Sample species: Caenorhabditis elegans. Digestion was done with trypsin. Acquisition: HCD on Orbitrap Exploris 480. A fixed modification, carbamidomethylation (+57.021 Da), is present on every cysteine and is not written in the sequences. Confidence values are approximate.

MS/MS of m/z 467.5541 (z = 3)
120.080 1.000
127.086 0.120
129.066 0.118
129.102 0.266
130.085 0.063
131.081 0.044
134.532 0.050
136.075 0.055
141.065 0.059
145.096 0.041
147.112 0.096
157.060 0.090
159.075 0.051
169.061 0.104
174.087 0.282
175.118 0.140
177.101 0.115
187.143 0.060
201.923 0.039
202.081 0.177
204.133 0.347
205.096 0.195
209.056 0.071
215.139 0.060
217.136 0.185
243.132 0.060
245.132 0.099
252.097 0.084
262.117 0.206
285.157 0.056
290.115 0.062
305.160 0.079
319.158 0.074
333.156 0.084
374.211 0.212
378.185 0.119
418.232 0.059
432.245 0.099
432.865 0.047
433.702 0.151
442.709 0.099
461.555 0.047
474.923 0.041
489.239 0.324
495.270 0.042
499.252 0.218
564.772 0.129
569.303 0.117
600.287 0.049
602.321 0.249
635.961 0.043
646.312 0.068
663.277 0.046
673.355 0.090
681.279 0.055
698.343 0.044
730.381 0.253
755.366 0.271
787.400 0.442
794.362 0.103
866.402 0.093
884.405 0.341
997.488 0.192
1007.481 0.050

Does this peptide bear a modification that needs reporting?
None to report.

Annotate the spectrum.
129.102 (y1-H2O), 130.085 (y1-NH3), 147.112 (y1), 174.087 (a2), 202.081 (b2), 204.133 (y2), 285.157 (y5++), 290.115 (int. SAM), 319.158 (y3), 378.185 (y7++), 432.245 (y4), 433.702 (y8-H2O++), 442.709 (y8++), 461.555 (prec-H2O+++), 499.252 (y9++), 564.772 (y10++), 569.303 (y5), 600.287 (y11++), 698.343 (y6), 755.366 (y7), 866.402 (y8-H2O), 884.405 (y8), 997.488 (y9)

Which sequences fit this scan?
NSAMLEGEHLDGK (0.99)

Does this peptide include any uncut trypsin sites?
Zero.

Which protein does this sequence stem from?
Glucosidase II subunit alpha (aagr-3, Q20239), residues 848 to 860.

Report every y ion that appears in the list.
y1, y2, y3, y4, y5, y6, y7, y8, y9, y10 and y11.

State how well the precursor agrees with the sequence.
Calculated m/z 467.5540 implies an error of +0.2 ppm.